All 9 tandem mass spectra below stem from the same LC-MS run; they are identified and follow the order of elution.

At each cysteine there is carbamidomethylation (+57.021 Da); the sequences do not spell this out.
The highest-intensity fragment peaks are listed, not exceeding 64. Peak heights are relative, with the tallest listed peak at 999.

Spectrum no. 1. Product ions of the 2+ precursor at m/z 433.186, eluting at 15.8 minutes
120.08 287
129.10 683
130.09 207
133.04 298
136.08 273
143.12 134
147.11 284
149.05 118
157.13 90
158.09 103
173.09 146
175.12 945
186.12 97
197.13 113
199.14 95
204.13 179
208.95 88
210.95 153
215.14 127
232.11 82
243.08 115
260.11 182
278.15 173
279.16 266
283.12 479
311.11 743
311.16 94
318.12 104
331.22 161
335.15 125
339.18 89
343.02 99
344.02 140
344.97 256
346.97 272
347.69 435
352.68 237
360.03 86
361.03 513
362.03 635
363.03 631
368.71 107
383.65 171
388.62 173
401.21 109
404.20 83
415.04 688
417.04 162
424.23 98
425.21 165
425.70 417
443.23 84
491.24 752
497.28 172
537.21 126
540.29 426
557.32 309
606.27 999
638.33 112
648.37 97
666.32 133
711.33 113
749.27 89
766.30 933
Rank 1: VCDGVCR
Confidence in the match: almost certain, 98%
Modifications: only the fixed ones; From protein: von Willebrand factor (vwf, A0A8C4DJT8); Species: Dicentrarchus labrax
Peaks accounted for: 133.04: Imm-C(cam) | 158.09: y(1)-NH3 | 175.12: y(1) | 232.11: a(2) | 260.11: b(2) | 318.12: y(2)-NH3 | 335.15: y(2) | 383.65: y(6)++ | 491.24: y(4) | 606.27: y(5) | 749.27: y(6)-NH3 | 766.30: y(6)

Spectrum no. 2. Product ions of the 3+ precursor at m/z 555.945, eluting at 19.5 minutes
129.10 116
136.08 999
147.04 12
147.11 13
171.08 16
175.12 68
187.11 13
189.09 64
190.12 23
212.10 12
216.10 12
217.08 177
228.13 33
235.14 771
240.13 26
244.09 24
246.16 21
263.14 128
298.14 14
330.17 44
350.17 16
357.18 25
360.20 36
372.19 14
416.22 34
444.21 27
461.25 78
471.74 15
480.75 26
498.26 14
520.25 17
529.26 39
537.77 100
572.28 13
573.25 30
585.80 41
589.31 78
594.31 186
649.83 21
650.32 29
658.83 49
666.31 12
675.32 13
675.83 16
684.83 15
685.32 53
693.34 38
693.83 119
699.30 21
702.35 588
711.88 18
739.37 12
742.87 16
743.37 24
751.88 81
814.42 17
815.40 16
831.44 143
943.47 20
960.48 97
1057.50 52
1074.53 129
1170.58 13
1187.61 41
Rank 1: YVSELNEKNQTNAR
Confidence in the match: almost certain, 99%
Modifications: none; From protein: B30.2/SPRY domain-containing protein (si:ch211-14a17.10, A0A8P4GA14); Species: Dicentrarchus labrax
Peaks accounted for: 136.08: Imm-Y | 175.12: y(1) | 187.11: int. VS | 189.09: int. SE-CO | 216.10: int. TN | 217.08: int. SE | 228.13: int. LN | 235.14: a(2) | 244.09: int. NE | 246.16: y(2) | 263.14: b(2) | 330.17: int. SEL | 350.17: b(3) | 357.18: int. ELN | 360.20: y(3) | 372.19: int. NEK | 416.22: y(7)++ | 444.21: int. SELN | 461.25: y(4) | 471.74: y(8)-H2O++ | 480.75: y(8)++ | 529.26: y(9)-NH3++ | 537.77: y(9)++ | 572.28: y(5)-NH3 | 585.80: y(10)-NH3++ | 589.31: y(5) | 594.31: y(10)++ | 649.83: y(11)-H2O++ | 650.32: y(11)-H2O++ isotope | 658.83: y(11)++ | 693.34: y(12)-H2O++ | 693.83: y(12)-NH3++ | 702.35: y(12)++ | 742.87: y(13)-H2O++ | 743.37: y(13)-NH3++ | 751.88: y(13)++ | 814.42: y(7)-NH3 | 831.44: y(7) | 943.47: y(8)-NH3 | 960.48: y(8) | 1057.50: y(9)-NH3 | 1074.53: y(9) | 1170.58: y(10)-NH3 | 1187.61: y(10)

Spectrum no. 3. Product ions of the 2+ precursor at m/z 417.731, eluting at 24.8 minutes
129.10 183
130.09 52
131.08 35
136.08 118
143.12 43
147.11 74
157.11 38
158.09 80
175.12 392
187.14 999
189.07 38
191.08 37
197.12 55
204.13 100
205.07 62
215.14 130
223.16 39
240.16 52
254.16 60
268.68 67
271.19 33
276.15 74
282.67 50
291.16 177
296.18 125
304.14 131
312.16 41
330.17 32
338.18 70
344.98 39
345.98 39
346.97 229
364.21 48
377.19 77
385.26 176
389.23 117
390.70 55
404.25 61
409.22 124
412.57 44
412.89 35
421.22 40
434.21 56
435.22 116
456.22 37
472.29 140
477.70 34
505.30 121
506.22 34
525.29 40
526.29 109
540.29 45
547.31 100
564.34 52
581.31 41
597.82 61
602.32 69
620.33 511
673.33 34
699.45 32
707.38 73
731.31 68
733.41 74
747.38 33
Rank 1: TLDTLSGK
Confidence in the match: almost certain, 99%
Modifications: none
Peaks accounted for: 129.10: y(1)-H2O | 130.09: y(1)-NH3 | 147.11: y(1) | 187.14: a(2) | 204.13: y(2) | 215.14: b(2) | 312.16: b(3)-H2O | 330.17: b(3) | 404.25: y(4) | 409.22: parent-NH3++ | 505.30: y(5) | 526.29: b(5)-H2O | 602.32: y(6)-H2O | 620.33: y(6) | 733.41: y(7)

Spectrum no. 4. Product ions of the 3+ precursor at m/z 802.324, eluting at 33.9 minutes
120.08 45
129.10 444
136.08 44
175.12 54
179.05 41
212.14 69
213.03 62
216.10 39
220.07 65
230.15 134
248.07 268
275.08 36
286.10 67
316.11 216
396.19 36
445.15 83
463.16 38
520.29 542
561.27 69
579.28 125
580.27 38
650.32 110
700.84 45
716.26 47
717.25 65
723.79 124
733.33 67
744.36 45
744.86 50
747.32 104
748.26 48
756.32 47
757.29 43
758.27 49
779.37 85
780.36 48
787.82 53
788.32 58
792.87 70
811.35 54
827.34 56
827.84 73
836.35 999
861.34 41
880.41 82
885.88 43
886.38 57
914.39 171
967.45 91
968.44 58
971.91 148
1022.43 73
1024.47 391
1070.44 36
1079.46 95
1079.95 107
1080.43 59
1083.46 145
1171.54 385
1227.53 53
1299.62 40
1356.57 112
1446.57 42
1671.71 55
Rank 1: SCNTDGVPGAPCRGDISSEEHC
Confidence in the match: almost certain, 99%
Modifications: only the fixed ones; From protein: Complement component C9 (A0A8C4F532); Species: Dicentrarchus labrax
Peaks accounted for: 179.05: y(1) | 216.10: int. NT | 220.07: a(2) | 248.07: b(2) | 275.08: int. CN | 316.11: y(2) | 445.15: y(3) | 463.16: b(4) | 716.26: b(7)-H2O | 717.25: b(7)-NH3 | 723.79: y(12)++ | 748.26: y(6) | 787.82: y(14)++ | 788.32: y(14)++ isotope | 827.34: y(15)-H2O++ | 827.84: y(15)-NH3++ | 836.35: y(15)++ | 861.34: y(7) | 885.88: y(16)++ | 886.38: y(16)++ isotope | 914.39: y(17)++ | 971.91: y(18)++ | 1022.43: y(19)++ | 1070.44: y(20)-H2O++ | 1079.46: y(20)++ | 1446.57: y(12) | 1671.71: y(15)

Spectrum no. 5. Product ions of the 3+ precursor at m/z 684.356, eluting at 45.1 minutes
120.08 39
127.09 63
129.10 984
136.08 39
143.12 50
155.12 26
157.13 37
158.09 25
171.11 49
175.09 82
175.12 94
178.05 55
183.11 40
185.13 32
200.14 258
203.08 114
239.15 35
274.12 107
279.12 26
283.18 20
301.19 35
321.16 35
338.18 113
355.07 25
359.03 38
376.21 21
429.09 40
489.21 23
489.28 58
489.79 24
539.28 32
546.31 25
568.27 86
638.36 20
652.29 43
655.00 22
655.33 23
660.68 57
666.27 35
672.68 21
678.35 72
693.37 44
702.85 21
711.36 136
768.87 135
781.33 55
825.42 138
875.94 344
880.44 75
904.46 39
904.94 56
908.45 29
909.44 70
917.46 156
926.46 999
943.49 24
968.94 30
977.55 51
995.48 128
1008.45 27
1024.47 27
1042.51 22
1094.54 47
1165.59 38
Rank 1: AKTTLDQIRDSEFAVNSR
Confidence in the match: almost certain, 99%
Modifications: none; From protein: Apolipoprotein C-I (apoc1, A0A8P4K6A5); Species: Dicentrarchus labrax
Peaks accounted for: 120.08: Imm-F | 143.12: int. AV-CO | 158.09: y(1)-NH3 | 171.11: int. AV | 175.12: y(1) | 183.11: b(2)-NH3 | 200.14: b(2) | 283.18: b(3)-H2O | 301.19: b(3) | 338.18: y(6)-H2O++ | 660.68: y(17)+++ | 678.35: parent-H2O+++ | 693.37: y(6) | 702.85: y(12)-NH3++ | 711.36: y(12)++ | 768.87: y(13)++ | 825.42: y(14)++ | 875.94: y(15)++ | 909.44: y(8) | 917.46: y(16)-H2O++ | 926.46: y(16)++ | 1024.47: y(9)

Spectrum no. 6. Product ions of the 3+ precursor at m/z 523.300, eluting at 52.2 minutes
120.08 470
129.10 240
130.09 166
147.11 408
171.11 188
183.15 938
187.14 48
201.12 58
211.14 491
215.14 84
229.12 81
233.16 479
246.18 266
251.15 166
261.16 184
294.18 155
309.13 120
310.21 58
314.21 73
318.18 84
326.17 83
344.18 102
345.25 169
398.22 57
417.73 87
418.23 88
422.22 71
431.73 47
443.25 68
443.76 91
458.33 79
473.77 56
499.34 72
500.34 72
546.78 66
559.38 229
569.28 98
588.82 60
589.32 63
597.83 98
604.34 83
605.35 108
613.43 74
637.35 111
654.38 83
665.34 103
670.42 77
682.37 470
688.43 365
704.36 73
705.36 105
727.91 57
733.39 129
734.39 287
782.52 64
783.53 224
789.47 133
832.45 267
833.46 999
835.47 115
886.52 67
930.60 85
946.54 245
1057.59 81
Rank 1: LFLHGNPTETIVVK
Confidence in the match: almost certain, 99%
Modifications: none; From protein: Cholesteryl ester transfer protein (cetp, A0A8P4K1R6); Species: Dicentrarchus labrax
Peaks accounted for: 120.08: Imm-F | 129.10: y(1)-H2O | 130.09: y(1)-NH3 | 147.11: y(1) | 233.16: a(2) | 246.18: y(2) | 261.16: b(2) | 309.13: int. HGN | 314.21: int. TIV | 326.17: int. ETI-H2O | 344.18: int. ETI | 345.25: y(3) | 398.22: int. FLH | 422.22: int. LHGN | 431.73: b(8)-H2O++ | 443.25: int. ETIV | 443.76: y(8)++ | 458.33: y(4) | 546.78: b(10)-H2O++ | 559.38: y(5) | 588.82: y(11)-H2O++ | 589.32: y(11)-H2O++ isotope | 597.83: y(11)++ | 654.38: y(12)++ | 665.34: b(6)-NH3 | 670.42: y(6)-H2O | 682.37: b(6) | 688.43: y(6) | 727.91: y(13)++ | 789.47: y(7) | 886.52: y(8) | 1057.59: y(10)

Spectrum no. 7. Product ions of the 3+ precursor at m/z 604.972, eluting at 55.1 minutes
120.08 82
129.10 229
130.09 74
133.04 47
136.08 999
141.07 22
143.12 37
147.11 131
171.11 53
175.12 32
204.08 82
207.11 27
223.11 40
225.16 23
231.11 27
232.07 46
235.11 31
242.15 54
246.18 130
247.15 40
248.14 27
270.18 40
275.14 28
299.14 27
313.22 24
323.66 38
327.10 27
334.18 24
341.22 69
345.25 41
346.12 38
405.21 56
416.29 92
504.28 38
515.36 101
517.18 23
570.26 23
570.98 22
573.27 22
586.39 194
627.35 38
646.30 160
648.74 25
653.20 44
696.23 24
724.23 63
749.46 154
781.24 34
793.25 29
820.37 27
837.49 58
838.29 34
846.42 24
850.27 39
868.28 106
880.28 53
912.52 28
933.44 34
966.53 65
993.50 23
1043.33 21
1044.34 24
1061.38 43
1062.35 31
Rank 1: QFLSDTKFTVPGSEEK
Confidence in the match: highly likely, 90%
Modifications: none; From protein: Apolipoprotein Ba (apoba, A0A8C4DSJ0); Species: Dicentrarchus labrax
Peaks accounted for: 120.08: Imm-F | 129.10: y(1)-H2O | 130.09: y(1)-NH3 | 147.11: y(1) | 248.14: a(2) | 323.66: y(6)++ | 573.27: b(5)-H2O | 646.30: y(6) | 846.42: y(8) | 993.50: y(9)

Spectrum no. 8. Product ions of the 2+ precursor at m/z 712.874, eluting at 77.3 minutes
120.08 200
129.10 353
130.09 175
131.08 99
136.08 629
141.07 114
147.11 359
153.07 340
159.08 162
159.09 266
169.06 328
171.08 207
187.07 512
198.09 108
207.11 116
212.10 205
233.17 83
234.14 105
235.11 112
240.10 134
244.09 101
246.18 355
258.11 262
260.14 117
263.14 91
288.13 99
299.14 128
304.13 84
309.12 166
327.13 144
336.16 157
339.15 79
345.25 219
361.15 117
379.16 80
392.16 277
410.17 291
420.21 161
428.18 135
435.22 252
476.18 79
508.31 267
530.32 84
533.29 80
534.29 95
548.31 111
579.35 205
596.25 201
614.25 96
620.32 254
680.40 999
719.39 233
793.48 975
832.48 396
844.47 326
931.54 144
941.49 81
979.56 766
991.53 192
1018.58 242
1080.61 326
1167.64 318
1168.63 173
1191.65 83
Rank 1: EGASTWITAYVVK
Confidence in the match: almost certain, 99%
Modifications: none; From protein: Complement component c3b, tandem duplicate 1 (LOC127354096, A0A8C4GSL5); Species: Dicentrarchus labrax
Peaks accounted for: 129.10: y(1)-H2O | 130.09: y(1)-NH3 | 136.08: Imm-Y | 147.11: y(1) | 159.08: a(2) | 159.09: Imm-W | 169.06: b(2)-H2O | 187.07: b(2) | 207.11: int. AY-CO | 235.11: int. AY | 240.10: b(3)-H2O | 246.18: y(2) | 258.11: b(3) | 260.14: int. TW-CO | 263.14: int. YV | 288.13: int. TW | 327.13: b(4)-H2O | 336.16: int. TAY | 345.25: y(3) | 428.18: b(5)-H2O | 435.22: int. TAYV | 508.31: y(4) | 579.35: y(5) | 680.40: y(6) | 793.48: y(7) | 979.56: y(8) | 1080.61: y(9) | 1167.64: y(10)
Looks chimeric with: EGGYSVIVSIGESK [z=2] - 234.14: y(2) | 244.09: b(3) | 420.21: y(4) | 533.29: y(5) | 620.32: y(6) | 719.39: y(7) | 832.48: y(8) | 931.54: y(9) | 1018.58: y(10)

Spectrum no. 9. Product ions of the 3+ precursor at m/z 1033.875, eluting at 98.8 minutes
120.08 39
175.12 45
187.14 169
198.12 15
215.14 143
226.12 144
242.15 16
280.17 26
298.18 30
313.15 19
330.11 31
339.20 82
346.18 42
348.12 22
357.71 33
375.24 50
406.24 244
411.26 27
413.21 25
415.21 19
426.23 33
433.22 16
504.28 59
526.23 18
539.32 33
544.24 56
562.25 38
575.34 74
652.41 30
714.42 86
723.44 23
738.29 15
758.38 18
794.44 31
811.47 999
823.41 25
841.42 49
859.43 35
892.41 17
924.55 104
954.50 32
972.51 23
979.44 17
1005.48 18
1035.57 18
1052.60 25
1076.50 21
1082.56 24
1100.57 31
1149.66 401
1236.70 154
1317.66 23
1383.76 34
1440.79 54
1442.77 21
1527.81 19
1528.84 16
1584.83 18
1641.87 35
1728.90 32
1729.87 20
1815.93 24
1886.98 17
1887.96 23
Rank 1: TIMSEPTVIGAIASSGGSGFSPQLPPIETVR
Confidence in the match: almost certain, 99%
Modifications: none
Peaks accounted for: 120.08: Imm-F | 175.12: y(1) | 187.14: a(2) | 198.12: int. PQ-CO | 215.14: b(2) | 226.12: int. PQ | 242.15: int. QL | 280.17: int. PTV-H2O | 298.18: int. PTV | 313.15: int. SPQ | 330.11: int. MSE-H2O | 339.20: int. PQL | 346.18: b(3) | 348.12: int. MSE | 357.71: y(6)++ | 375.24: y(3) | 406.24: y(7)++ | 411.26: int. PTVI | 415.21: b(4)-H2O | 426.23: int. SPQL | 433.22: b(4) | 504.28: y(4) | 539.32: int. PTVIGA | 544.24: b(5)-H2O | 562.25: b(5) | 575.34: y(10)++ | 714.42: y(6) | 794.44: y(7)-NH3 | 811.47: y(7) | 841.42: b(8)-H2O | 859.43: b(8) | 924.55: y(8) | 954.50: b(9)-H2O | 972.51: b(9) | 1052.60: y(9) | 1082.56: b(11)-H2O | 1100.57: b(11) | 1149.66: y(10) | 1236.70: y(11) | 1383.76: y(12) | 1440.79: y(13) | 1527.81: y(14) | 1584.83: y(15) | 1641.87: y(16) | 1728.90: y(17) | 1815.93: y(18) | 1886.98: y(19) | 1887.96: y(19) isotope

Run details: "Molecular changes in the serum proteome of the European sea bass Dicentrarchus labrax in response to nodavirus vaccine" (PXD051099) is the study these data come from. Sample source (organism): Dicentrarchus labrax. Conditions of this sample: material: blood serum. Digest: trypsin. What were the spectra measured on? Orbitrap Exploris 480.